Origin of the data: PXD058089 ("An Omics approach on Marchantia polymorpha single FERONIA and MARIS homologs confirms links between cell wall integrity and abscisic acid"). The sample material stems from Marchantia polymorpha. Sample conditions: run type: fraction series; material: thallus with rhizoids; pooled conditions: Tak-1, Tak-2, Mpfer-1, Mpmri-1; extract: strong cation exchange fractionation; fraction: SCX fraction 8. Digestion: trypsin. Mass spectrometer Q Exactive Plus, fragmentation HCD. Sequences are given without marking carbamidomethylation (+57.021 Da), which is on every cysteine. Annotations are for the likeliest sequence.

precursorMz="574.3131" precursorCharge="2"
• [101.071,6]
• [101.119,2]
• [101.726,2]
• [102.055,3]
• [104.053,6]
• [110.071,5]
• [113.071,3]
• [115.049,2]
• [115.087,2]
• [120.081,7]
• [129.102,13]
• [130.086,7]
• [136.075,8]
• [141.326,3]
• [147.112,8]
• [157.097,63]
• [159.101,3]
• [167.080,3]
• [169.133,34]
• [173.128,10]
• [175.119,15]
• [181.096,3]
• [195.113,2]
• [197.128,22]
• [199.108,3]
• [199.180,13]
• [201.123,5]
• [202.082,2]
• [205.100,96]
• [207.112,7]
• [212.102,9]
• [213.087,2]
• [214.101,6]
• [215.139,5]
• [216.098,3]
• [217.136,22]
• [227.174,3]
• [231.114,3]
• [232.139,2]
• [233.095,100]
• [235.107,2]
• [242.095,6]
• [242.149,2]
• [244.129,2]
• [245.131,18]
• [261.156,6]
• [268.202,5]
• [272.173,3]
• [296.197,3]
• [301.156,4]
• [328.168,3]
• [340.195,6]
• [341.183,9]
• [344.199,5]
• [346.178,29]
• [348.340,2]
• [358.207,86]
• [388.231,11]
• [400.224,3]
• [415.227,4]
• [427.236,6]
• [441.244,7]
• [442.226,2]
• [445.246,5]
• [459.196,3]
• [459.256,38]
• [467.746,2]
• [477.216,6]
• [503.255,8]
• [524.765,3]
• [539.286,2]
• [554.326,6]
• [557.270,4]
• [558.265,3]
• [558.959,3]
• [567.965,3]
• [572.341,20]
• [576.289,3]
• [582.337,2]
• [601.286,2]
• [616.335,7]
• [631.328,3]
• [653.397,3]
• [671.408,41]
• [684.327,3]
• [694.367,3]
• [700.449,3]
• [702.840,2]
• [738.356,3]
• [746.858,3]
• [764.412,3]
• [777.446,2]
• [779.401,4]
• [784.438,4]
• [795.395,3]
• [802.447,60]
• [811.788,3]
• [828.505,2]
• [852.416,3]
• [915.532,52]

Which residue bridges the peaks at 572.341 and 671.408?
Subtraction gives 99.067, which matches the residue mass of valine (V) (99.068).

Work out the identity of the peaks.
* 147.112 = y1 +K
* 261.156 = y2 +N
* 358.207 = y3 +P
* 459.256 = y4 +T
* 572.341 = y5 +L
* 671.408 = y6 +V
* 802.447 = y7 +M
* 915.532 = y8 +I
* 233.095 = b2 +TM
* 346.178 = b3 +I
* 477.216 = b4 +M
* 576.289 = b5 +V
* 129.102 = y1-H2O
* 130.086 = y1-NH3
* 244.129 = y2-NH3
* 340.195 = y3-H2O
* 341.183 = y3-NH3
* 441.244 = y4-H2O
* 442.226 = y4-NH3
* 554.326 = y5-H2O
* 653.397 = y6-H2O
* 784.438 = y7-H2O
* 328.168 = b3-H2O
* 205.100 = a2
* 181.096 = TP-H2O internal
* 197.128 = LT-H2O internal
* 199.108 = TP internal
* 212.102 = PN internal
* 215.139 = LT internal
* 217.136 = MI-CO internal
* 231.114 = MV internal
* 245.131 = MI internal
* 344.199 = IMV internal
* 445.246 = MVLT internal
* 104.053 = imm(M)

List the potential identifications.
{"TMIMVLTPNK": 0.99}

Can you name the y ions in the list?
y1, y2, y3, y4, y5, y6, y7 and y8.

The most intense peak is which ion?
The ion observed at m/z 233.095 is b2. It represents the first 2 residues (TM), charge 1+.

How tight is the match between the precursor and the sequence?
Theory gives m/z 574.3143; the error is then -2.1 ppm.

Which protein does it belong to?
Translation initiation factor IF-3 (AXG93_3857s1270, A0A176W3B0), residues 268 to 277.